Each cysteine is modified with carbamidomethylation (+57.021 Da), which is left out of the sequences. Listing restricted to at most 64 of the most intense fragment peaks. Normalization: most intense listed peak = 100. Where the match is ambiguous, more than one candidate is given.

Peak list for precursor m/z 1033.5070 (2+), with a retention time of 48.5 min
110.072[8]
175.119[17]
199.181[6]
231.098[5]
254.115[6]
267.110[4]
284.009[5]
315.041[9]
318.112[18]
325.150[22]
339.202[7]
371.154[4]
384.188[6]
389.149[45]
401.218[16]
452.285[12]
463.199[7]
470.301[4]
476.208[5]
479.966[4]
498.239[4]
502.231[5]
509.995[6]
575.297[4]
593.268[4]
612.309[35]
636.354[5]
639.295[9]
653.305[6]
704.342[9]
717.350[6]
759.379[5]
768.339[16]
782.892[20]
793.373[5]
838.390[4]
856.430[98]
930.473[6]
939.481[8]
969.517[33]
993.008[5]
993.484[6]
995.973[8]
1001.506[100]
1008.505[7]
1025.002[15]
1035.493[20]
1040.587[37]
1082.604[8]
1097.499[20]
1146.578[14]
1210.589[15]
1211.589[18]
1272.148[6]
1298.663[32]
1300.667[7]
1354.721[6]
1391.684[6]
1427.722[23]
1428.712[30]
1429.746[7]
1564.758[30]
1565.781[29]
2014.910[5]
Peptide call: (+42.01)-M(+15.99)QALHESEILPFPNPER [0.99]
Modified residues: acetylation on the N-terminus and oxidation on M1
Elemental formula: C91H140N24O29S
Precursor error: +2.7 ppm
Protein match: MRG/MORF4L-binding protein (MRGBP, Q9NV56)
Position in protein: 87-103
Protein's organism: Homo sapiens
Measured neutral mass: 2064.999 Da
Fragment assignments:
- 110.072: imm(H)
- 175.119: y1
- 254.115: b2-CH4SO
- 267.110: int HE
- 318.112: b2
- 325.150: b3-CH4SO
- 384.188: y3-NH3
- 389.149: b3
- 401.218: y3
- 498.239: y4-NH3
- 502.231: b4
- 575.297: b5-CH4SO
- 612.309: y5
- 639.295: b5
- 759.379: y6
- 768.339: b6
- 782.892: y13++
- 856.430: y7
- 930.473: y16-NH3++
- 969.517: y8
- 1001.506: parent-CH4SO++
- 1025.002: parent-NH3++
- 1082.604: y9
- 1097.499: b9
- 1146.578: b10-CH4SO
- 1210.589: b10
- 1211.589: b10 M+1
- 1298.663: y11
- 1427.722: y12
- 1564.758: y13

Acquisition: Material from Homo sapiens was analysed. The fragments were produced by HCD.